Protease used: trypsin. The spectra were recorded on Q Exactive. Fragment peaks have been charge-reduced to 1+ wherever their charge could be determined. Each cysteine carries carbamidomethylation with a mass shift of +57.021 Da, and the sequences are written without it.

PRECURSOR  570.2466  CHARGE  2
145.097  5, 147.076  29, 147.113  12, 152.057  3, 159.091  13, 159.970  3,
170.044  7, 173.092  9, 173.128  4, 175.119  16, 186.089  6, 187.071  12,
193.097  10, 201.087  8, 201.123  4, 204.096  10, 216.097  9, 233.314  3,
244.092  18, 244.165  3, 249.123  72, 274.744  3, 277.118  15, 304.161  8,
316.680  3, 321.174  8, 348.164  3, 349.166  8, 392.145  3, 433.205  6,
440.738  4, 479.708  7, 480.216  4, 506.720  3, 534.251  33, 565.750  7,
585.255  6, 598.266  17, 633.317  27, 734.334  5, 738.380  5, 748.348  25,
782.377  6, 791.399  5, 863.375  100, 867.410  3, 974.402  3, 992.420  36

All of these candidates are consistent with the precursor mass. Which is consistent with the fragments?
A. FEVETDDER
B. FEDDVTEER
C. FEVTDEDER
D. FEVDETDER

Choose B, FEDDVTEER. Match counts for b and y ions: 5 for A, 10 for B, 5 for C and 5 for D.

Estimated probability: 99%
Fragment annotation: [(175.12, "y1 +R"), (304.16, "y2 +E"), (433.21, "y3 +E"), (534.25, "y4 +T"), (633.32, "y5 +V"), (748.35, "y6 +D"), (863.38, "y7 +D"), (992.42, "y8 +E"), (277.12, "b2 +FE"), (392.15, "b3 +D"), (974.40, "y8-H2O"), (249.12, "a2"), (173.13, "VT-CO internal"), (201.12, "VT internal")]